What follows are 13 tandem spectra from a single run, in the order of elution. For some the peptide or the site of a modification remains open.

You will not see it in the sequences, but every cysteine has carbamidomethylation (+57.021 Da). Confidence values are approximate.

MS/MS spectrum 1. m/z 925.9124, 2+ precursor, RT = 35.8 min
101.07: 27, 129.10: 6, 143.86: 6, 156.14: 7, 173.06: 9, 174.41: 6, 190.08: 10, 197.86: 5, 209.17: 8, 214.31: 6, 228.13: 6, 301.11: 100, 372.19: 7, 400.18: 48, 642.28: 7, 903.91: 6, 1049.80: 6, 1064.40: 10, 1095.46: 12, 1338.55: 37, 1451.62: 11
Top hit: no confident match

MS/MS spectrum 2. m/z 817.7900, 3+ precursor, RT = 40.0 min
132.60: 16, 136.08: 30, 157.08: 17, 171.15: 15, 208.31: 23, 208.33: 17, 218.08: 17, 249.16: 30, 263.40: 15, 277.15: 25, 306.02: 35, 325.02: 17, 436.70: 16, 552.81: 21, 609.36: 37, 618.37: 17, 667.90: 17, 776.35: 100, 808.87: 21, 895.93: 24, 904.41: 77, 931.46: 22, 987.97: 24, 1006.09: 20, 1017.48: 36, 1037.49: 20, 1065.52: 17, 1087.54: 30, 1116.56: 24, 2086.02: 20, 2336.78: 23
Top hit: LRKNPAVQAGSIVVLQGGEETQR via the M+1 peak
P(correct): 0.60
Fragment matches: y7 = 776.35 | y8 = 904.41 | b12-H2O 2+ = 609.36 | y9 = 1017.48 | y10 = 1116.56 | b11-H2O 2+ = 552.81 | b13 2+ = 667.90 | b12 2+ = 618.37

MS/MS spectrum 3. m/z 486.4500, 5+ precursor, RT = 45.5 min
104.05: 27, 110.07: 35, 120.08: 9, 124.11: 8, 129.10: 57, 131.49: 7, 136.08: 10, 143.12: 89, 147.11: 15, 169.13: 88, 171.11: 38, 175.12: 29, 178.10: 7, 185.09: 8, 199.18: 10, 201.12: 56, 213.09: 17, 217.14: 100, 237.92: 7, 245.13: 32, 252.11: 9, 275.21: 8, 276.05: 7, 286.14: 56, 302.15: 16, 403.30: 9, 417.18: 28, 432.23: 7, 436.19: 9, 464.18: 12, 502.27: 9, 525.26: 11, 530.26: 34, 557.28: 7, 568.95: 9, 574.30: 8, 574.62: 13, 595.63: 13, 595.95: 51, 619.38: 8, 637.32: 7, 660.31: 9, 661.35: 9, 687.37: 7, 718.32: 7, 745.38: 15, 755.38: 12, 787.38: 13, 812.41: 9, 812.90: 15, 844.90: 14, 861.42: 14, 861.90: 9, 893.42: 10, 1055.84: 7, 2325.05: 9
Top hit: IMGLDLPDGGHLTHGFM(+15.99)TDKKK via the M+1 peak
P(correct): 0.90
Fragment matches: a2 = 217.14 | y1-H2O = 129.10 | int GLD = 286.14 | imm(H) = 110.07 | b5 = 530.26 | b2 = 245.13 | int MGLD = 417.18 | imm(M) = 104.05 | b3 = 302.15 | y1 = 147.11 | y16 3+ = 595.63 | int GGH = 252.11 | a5 = 502.27 | y3 = 403.30 | y11 2+ = 661.35 | imm(F) = 120.08 | y5 = 619.38 | y2 = 275.21

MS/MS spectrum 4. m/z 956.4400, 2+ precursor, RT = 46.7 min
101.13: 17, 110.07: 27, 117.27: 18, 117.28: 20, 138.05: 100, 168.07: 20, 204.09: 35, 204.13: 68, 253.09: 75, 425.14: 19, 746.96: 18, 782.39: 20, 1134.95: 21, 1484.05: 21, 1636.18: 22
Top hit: DHGDVSNQLYACYAIGK via the M+1 peak
P(correct): 0.85
Fragment matches: b2 = 253.09 | y2 = 204.13 | imm(H) = 110.07 | y7 = 782.39 | b4 = 425.14

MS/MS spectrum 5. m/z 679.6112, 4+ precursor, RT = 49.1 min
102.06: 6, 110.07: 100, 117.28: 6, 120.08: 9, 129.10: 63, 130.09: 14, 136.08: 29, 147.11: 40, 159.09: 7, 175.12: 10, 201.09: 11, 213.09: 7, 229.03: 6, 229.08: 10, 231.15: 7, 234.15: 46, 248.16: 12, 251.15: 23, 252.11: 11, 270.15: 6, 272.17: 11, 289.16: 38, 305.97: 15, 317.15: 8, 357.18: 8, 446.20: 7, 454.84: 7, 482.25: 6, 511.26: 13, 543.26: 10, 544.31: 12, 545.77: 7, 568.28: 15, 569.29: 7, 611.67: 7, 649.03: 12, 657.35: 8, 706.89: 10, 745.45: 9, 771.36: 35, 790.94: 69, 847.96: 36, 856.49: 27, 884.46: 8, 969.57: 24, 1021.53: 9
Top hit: (+26.02)-SDKWIDIHNPATNEVIGRVPQATK
P(correct): 0.85
Mass error: +0.6 ppm
Fragment matches: imm(H) = 110.07 | y15 2+ = 790.94 | y1-H2O = 129.10 | y1 = 147.11 | y16 2+ = 847.96 | b6 = 771.36 | y8 = 856.49 | y9 = 969.57 | int IH = 251.15 | b9 2+ = 568.28 | y1-NH3 = 130.09 | b8 2+ = 511.26 | y18 3+ = 649.03 | y2 = 248.16 | y5 = 544.31 | a2 = 201.09 | int HN = 252.11 | b4 = 543.26 | b2 = 229.08 | y13 2+ = 706.89 | b8 = 1021.53 | b7 = 884.46 | b3 = 357.18 | imm(W) = 159.09 | int PAT = 270.15 | imm(E) = 102.06

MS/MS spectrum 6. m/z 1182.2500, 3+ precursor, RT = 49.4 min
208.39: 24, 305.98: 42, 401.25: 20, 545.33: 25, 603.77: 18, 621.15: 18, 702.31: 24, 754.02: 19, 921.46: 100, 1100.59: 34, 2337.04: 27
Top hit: TAEEMKATESGAQSAPLPMEGVDISPKQDEGVLK via the M+1 peak
P(correct): 0.60
Fragment matches: y17 2+ = 921.46 | y10 = 1100.59 | y5 = 545.33 | b14-H2O 2+ = 702.31 | b12 2+ = 603.77

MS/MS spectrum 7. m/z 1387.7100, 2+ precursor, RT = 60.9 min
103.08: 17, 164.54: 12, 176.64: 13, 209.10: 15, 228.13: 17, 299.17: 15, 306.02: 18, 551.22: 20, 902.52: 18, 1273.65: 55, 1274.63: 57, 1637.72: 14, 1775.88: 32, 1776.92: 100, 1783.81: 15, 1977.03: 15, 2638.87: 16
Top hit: INAWNSPTLPIYEPGLKEVVESCR via the M+2 peak
P(correct): 0.55
Fragment matches: y11 = 1273.65 | y15 = 1775.88 | y4 = 551.22 | b2 = 228.13 | b3 = 299.17

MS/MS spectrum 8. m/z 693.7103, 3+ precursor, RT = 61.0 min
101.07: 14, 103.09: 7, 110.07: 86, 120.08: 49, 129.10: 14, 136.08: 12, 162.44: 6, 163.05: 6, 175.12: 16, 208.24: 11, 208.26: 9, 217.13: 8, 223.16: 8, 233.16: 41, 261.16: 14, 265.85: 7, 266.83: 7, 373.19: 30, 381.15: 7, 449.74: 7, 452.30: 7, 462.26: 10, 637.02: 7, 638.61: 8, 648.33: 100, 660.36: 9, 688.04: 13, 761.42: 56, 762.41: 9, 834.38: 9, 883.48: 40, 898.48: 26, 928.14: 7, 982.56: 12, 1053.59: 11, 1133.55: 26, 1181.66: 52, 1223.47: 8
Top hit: unknown

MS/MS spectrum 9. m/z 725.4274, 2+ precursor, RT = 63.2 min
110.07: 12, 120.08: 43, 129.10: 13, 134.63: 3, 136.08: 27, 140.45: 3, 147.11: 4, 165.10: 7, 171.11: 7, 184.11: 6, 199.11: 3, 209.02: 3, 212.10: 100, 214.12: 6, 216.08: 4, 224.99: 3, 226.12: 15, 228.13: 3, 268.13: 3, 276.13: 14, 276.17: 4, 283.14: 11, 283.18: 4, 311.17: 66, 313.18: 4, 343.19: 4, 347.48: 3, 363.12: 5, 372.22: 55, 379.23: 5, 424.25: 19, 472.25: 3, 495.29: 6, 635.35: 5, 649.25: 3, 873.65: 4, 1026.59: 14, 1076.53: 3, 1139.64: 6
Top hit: (+26.02)-ANVIASALAQIPQK
P(correct): 0.40
Fragment matches: b2 = 212.10 | b3 = 311.17 | y3 = 372.22 | b4 = 424.25 | int PQ = 226.12 | y10 = 1026.59 | y1-H2O = 129.10 | a2 = 184.11 | b5 = 495.29 | int NV = 214.12 | b7-H2O = 635.35 | y1 = 147.11 | int LAQ = 313.18 | a3 = 283.18

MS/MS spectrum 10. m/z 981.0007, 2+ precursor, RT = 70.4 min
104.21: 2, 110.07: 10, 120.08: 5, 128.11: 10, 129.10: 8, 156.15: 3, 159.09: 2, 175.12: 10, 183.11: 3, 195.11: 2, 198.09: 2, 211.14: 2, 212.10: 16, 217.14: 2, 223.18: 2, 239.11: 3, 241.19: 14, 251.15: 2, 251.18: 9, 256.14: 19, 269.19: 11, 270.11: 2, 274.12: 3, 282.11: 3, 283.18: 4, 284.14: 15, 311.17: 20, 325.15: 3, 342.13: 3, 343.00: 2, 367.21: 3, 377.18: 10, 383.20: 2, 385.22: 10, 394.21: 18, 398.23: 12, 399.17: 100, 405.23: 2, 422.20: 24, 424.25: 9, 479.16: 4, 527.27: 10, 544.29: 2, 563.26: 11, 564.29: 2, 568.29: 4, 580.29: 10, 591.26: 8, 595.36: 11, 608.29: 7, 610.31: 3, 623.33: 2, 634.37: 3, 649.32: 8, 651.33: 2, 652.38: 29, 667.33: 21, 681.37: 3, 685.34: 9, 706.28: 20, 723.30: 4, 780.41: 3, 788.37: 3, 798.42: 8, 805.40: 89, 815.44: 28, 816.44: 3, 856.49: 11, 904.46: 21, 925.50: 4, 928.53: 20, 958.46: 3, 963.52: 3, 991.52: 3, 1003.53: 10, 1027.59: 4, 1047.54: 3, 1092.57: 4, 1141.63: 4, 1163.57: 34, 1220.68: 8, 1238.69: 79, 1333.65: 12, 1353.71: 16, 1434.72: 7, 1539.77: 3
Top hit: (+42.01)-LLEETGICVVPGSGFGQR
P(correct): 0.85
Mass error: +7.4 ppm
Fragment matches: y8 = 805.40 | y11 = 1163.57 | y13 2+ = 667.33 | y9 = 904.46 | a2 = 241.19 | y13 = 1333.65 | b3 = 398.23 | b2 = 269.19 | b4 = 527.27 | y10 = 1003.53 | y1 = 175.12 | a1 = 128.11 | b6 = 685.34 | b2-H2O = 251.18 | b7 = 798.42 | y14 = 1434.72 | imm(F) = 120.08 | y8-NH3 = 788.37 | b5-H2O = 610.31 | b8 = 958.46 | b7-H2O = 780.41 | y6 = 651.33 | y5 = 564.29

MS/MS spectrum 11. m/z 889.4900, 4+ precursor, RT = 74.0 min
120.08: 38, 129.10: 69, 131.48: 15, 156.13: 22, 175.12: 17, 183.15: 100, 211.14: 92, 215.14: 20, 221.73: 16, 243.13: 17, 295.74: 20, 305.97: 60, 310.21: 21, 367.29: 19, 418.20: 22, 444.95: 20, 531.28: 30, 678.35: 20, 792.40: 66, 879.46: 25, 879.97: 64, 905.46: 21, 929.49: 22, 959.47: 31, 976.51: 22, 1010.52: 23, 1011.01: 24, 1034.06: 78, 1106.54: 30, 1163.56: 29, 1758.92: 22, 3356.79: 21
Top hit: TKVMQEEIFGPILPIVPVKNVDEAINFINER via the M+2 peak
P(correct): 0.90
Fragment matches: y18 2+ = 1034.06 | y6 = 792.40 | imm(F) = 120.08 | b9 = 1106.54 | y4 = 531.28 | b10 = 1163.56 | y15 2+ = 879.46 | y3 = 418.20 | y8 = 976.51 | int PIV = 310.21 | y5 = 678.35 | y1 = 175.12

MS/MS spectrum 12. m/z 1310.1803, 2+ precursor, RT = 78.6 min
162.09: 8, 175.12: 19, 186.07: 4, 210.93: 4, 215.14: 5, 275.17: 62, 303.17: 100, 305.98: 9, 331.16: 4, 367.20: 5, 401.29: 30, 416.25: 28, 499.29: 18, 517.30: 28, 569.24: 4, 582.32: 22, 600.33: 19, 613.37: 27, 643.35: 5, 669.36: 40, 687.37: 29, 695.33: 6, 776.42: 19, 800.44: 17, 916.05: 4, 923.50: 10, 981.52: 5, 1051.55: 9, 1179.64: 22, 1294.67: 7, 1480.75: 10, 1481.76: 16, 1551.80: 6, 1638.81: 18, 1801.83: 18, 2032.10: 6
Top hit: (+26.02)-LYITTSLYSAWDKQFYPDLIR
P(correct): 0.90
Mass error: +1.5 ppm
Fragment matches: b2 = 303.17 | a2 = 275.17 | y3 = 401.29 | b6-H2O = 687.37 | b4 = 517.30 | b3 = 416.25 | y5 = 613.37 | y9 = 1179.64 | y1 = 175.12 | y6 = 776.42 | b5-H2O = 600.33 | y13 = 1638.81 | b4-H2O = 499.29 | b7-H2O = 800.44 | y11 iso1 = 1481.76 | y7 = 923.50 | y11 = 1480.75 | y8 = 1051.55 | y10 = 1294.67 | y12 = 1551.80 | b8 = 981.52 | int IT = 215.14

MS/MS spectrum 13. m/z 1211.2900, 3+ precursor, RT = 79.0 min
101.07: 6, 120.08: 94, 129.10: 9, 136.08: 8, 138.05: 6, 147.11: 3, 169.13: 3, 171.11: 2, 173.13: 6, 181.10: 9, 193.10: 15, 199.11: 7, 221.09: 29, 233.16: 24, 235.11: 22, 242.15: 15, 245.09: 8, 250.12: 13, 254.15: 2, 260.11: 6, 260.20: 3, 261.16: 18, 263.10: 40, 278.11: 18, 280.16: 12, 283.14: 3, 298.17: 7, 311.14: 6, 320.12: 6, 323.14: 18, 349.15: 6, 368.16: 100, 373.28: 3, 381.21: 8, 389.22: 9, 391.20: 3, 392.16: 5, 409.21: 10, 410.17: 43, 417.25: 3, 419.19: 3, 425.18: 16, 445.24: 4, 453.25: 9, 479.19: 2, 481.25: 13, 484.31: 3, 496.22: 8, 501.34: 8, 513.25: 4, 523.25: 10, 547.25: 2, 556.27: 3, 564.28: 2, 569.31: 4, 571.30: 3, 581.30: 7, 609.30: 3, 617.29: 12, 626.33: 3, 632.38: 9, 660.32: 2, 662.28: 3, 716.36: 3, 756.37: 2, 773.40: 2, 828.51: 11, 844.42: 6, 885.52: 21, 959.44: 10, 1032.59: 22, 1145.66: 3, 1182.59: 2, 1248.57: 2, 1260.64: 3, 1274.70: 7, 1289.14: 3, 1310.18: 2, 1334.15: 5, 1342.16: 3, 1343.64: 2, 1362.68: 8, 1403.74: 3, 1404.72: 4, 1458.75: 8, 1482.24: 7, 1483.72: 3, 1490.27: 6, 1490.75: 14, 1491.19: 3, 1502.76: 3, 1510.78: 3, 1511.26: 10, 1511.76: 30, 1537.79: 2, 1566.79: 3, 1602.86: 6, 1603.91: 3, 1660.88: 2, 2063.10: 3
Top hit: LNVEVDAAPTVDLNRVLNETRSQYEALVETNR via the M+3 peak
P(correct): 0.45
Alternative assignments: LN(+0.98)VEVDAAPTVDLNRVLNETRSQYEALVETNR via the M+2 peak, 0.15; LNQDLGSALHLVRECSTEMARLLDTILHSPNK, 0.15
Fragment matches (best match): imm(Y) = 136.08 | imm(Q) = 101.07 | y21 2+ = 1260.64 | b19 = 2063.10 | y13 = 1566.79 | y22 2+ = 1310.18 | y27 2+ = 1537.79

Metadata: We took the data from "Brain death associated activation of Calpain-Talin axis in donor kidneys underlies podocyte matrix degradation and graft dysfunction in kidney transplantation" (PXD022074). Sample origin: Homo sapiens. Sample details: run type: fraction series; material: kidney cortex biopsy, pooled; fraction: gel slice 13. Protein cleavage by trypsin. Acquired on Q Exactive HF.